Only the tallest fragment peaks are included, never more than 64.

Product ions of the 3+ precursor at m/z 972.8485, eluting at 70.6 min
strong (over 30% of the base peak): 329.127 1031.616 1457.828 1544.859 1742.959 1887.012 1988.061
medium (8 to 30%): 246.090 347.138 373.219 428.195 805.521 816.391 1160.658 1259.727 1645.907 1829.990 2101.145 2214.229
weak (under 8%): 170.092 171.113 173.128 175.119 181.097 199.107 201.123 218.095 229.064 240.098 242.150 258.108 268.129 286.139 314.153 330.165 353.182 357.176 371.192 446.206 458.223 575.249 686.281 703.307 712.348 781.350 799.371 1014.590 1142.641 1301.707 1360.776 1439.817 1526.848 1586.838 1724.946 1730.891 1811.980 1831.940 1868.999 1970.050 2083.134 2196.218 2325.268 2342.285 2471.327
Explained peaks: {"y_1": 175.12, "y_3": 373.22, "y_4": 805.52, "y_6": 1031.62, "y_7": 1160.66, "y_8": 1259.73, "y_9": 1360.78, "y_10": 1457.83, "y_11": 1544.86, "y_12": 1645.91, "y_13": 1742.96, "y_14": 1829.99, "y_15": 1887.01, "y_16": 1988.06, "y_17": 2101.15, "y_18": 2214.23, "y_19": 2342.29, "y_20": 2471.33, "b_2": 246.09, "b_3": 347.14, "b_4": 446.21, "b_5": 575.25, "b_6": 703.31, "b_7": 816.39, "y_6-17": 1014.59, "y_7-18": 1142.64, "y_10-18": 1439.82, "y_11-18": 1526.85, "y_13-18": 1724.95, "y_14-18": 1811.98, "y_15-18": 1869.00, "y_16-18": 1970.05, "y_17-18": 2083.13, "y_18-18": 2196.22, "y_19-17": 2325.27, "b_2-17": 229.06, "b_3-18": 329.13, "b_4-18": 428.20, "b_6-17": 686.28, "b_7-17": 799.37, "a_2": 218.10, "int. PT-28": 171.11, "int. TV-28": 173.13, "int. PT-18": 181.10, "int. PT": 199.11, "int. TV": 201.12, "int. EQ-18": 240.10, "int. QL": 242.15, "int. EQ": 258.11, "int. SPT-18": 268.13, "int. SPT": 286.14, "int. TVE": 330.17, "int. EQL-18": 353.18, "int. VEQ": 357.18, "int. EQL": 371.19, "int. TVEQ": 458.22}
Candidate: NMTVEQLLTGSPTSPTVEPEK[TMTpro]PTR, 99%
PTMs: a TMTpro tag on K21
Mass error: +0.1 ppm
Matched intensity: 96%
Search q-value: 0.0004
Observed mass: 2915.524 Da
Order not shown by the fragments: N1-M2, P19-E20, P22-T23

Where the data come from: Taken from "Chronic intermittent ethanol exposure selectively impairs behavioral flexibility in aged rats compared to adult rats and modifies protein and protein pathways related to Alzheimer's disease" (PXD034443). The sample originates from Rattus norvegicus. Sample conditions: material: hippocampus; time: young adult (8 weeks old at start); tmt mix: ethanol gavage and water gavage rats; fraction: 21. Protease for the digest: trypsin. Tandem mass spectra were obtained on Q Exactive HF.